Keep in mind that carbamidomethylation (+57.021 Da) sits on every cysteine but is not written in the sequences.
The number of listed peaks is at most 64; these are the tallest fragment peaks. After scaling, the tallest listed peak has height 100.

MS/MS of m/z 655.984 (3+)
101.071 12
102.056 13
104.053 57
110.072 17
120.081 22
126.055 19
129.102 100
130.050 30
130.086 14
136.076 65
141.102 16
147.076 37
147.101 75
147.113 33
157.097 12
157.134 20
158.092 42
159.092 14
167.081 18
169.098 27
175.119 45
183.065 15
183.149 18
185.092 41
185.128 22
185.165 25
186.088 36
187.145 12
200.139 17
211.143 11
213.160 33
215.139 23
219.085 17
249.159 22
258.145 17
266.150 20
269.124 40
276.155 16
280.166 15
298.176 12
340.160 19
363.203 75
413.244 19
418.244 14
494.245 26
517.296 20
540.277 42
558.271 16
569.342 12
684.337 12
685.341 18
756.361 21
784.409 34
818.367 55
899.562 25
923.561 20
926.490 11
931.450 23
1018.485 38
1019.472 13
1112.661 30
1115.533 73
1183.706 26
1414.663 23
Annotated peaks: imm. M at 104.053; imm. Y at 136.076; a2 at 158.092; y1 at 175.119; b2 at 186.088; int(APP) at 266.150; b3-18 at 269.124; int(PSI-18) at 280.166; int(PSI) at 298.176; b4-18 at 340.160; int(APPP) at 363.203; int(PPPAM) at 494.245; y4 at 540.277; y9^2 at 558.271; y13^2 at 756.361; y6 at 818.367; y7 at 931.450; y8 at 1018.485; y9 at 1115.533; y12 at 1414.663
Candidate peptides: {"NATAPPPAMPSIYDTTYR": "99%"}
Molecular formula: C87H132N22O28S
Theoretical neutral mass: 1964.9302 Da
Intensity explained: 42%
Cleavages seen: 9 of 17
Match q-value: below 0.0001
Observed mass: 1964.930 Da
Order not shown by the fragments: N1-A2, T3-P5, P7-M9, Y13-D14, T15-Y17

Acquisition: The material is from Chlamydomonas reinhardtii. Conditions of this sample: strain: 21gr (CC-1690, mt+); genotype: wild type; material: cilia. For digestion, trypsin was used. MS instrument: Q Exactive HF | fragmentation: HCD.